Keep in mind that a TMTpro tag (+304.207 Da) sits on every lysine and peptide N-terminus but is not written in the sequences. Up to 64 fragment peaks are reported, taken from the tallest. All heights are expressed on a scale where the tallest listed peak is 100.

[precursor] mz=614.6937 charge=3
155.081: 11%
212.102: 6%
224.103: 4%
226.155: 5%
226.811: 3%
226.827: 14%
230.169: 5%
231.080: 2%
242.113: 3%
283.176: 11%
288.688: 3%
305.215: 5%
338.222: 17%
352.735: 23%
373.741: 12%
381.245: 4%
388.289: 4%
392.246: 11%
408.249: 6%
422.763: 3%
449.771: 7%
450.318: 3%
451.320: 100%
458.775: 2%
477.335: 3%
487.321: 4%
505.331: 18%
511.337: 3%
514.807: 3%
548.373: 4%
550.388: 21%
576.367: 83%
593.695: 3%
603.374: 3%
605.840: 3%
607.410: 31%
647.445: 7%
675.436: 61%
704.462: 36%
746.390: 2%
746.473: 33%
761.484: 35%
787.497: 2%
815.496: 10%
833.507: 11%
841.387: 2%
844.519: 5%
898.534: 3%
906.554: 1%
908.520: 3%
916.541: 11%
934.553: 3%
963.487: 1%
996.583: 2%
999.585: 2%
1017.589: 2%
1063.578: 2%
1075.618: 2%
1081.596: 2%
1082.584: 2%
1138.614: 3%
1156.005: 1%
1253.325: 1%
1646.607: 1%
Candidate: SIAVASTM(ox)GPGVK (high)
Mods: oxidation on M8
Monoisotopic mass: 1841.0578 Da
Mass error: +0.8 ppm
Cleavages seen: 12 of 12
Taxon: Bdellovibrio bacteriovorus
Order not fixed by the main ion series: none
Matched peaks: 451.320 -> y1; 576.367 -> b3; 675.436 -> b4; 704.462 -> y4; 761.484 -> y5; 746.473 -> b5; 607.410 -> y3; 352.735 -> y4 2+; 550.388 -> y2; 505.331 -> b2; 155.081 -> internal GP; 916.541 -> b7-H2O; 833.507 -> b6; 392.246 -> b1; 815.496 -> b6-H2O; 647.445 -> a4; 212.102 -> internal GPG; 844.519 -> y6-CH4SO; 305.215 -> intact tag; 487.321 -> b2-H2O; 381.245 -> y5 2+; 548.373 -> a3; 1138.614 -> b9; 908.520 -> y6; 934.553 -> b7; 477.335 -> a2; 1081.596 -> b8; 1017.589 -> b8-CH4SO; 1063.578 -> b8-H2O; 906.554 -> a7

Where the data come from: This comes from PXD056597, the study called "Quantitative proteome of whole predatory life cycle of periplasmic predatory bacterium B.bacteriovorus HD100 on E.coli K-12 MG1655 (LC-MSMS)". Origin (species): Bdellovibrio bacteriovorus HD100. Experimental condition: strain: HD100 and K-12 MG1655; material: cell pellet; genotype: wild type; medium: Ca/HEPES buffer. Proteins were proteolysed with trypsin. Acquired on Orbitrap Fusion Lumos.